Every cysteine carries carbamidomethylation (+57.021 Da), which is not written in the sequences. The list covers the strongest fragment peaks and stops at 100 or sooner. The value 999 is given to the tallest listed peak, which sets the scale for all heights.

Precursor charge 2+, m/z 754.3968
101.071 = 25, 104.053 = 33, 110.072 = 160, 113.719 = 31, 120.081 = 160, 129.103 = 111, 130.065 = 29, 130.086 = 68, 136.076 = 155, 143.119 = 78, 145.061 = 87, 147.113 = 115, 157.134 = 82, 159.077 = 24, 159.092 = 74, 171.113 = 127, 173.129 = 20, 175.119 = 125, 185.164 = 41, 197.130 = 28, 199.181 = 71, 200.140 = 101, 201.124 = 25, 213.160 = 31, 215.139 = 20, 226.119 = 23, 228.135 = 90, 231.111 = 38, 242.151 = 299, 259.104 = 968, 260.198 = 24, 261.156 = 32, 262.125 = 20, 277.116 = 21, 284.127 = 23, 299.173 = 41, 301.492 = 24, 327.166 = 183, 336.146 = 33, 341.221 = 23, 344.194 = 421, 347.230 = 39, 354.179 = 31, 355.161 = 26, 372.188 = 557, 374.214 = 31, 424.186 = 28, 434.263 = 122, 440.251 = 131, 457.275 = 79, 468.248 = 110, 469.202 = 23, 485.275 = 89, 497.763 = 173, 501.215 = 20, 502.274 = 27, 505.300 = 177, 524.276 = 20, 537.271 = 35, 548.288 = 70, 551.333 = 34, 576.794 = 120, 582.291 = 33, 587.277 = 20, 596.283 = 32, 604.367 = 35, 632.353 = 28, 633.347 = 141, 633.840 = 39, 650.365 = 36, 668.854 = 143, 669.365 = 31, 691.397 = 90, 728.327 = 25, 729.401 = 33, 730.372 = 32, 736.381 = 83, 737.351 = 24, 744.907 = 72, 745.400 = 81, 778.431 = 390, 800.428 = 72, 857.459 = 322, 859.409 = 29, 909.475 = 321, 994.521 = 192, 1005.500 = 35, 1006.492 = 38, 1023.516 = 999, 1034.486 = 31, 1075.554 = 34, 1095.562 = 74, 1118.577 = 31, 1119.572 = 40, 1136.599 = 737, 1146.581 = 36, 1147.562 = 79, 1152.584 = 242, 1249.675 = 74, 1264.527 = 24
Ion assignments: 147.113 (y_1), 260.198 (y_2), 347.230 (y_3), 434.263 (y_4), 505.300 (y_5), 604.367 (y_6), 691.397 (y_7), 778.431 (y_8), 909.475 (y_9), 1023.516 (y_10), 1136.599 (y_11), 1249.675 (y_12), 145.061 (b_2), 259.104 (b_3), 372.188 (b_4), 485.275 (b_5), 129.103 (y_1-H2O), 130.086 (y_1-NH3), 1005.500 (y_10-H2O), 1006.492 (y_10-NH3), 1119.572 (y_11-NH3), 354.179 (b_4-H2O), 355.161 (b_4-NH3), 468.248 (b_5-NH3), 582.291 (b_6-NH3), 231.111 (a_3), 344.194 (a_4), 457.275 (a_5), 143.119 (int VA-CO), 159.077 (int AS), 171.113 (int VA), 173.129 (int SI-CO), 200.140 (int NI-CO), 201.124 (int SI), 228.135 (int NI), 341.221 (int NII), 104.053 (imm M)
Call: SGNIINMSSVASSIK (probable)
Mods: none | Monoisotopic mass: 1506.7712 Da | Matched intensity: 59% | Cleavages seen: 13 of 14 | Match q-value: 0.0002 | Observed mass: 1506.779 Da

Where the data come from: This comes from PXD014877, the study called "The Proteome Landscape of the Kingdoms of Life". Protein digestion was performed with trypsin. Precursors were fragmented using HCD; instrument: Q Exactive.